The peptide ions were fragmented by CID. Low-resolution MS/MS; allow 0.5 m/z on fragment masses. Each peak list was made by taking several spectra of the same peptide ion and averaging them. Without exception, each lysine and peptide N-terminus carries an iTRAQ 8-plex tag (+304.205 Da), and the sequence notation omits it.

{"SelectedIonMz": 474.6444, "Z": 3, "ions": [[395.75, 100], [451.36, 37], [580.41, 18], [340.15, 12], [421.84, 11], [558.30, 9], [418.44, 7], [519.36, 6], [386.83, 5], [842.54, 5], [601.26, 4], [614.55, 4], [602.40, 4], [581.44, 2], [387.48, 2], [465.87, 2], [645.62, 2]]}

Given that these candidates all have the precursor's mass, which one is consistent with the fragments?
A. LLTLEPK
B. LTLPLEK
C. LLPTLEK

B, peptide LTLPLEK. Counting the matched b and y ions gives 3 for A, 6 for B and 4 for C.

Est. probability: 98%
Identified fragments: 386.83: y4-H2O^2; 395.75: y4^2; 418.44: b1; 421.84: b5^2; 451.36: y1; 519.36: b2; 580.41: y2; 581.44: y2 iso1; 614.55: b3-H2O; 842.54: b5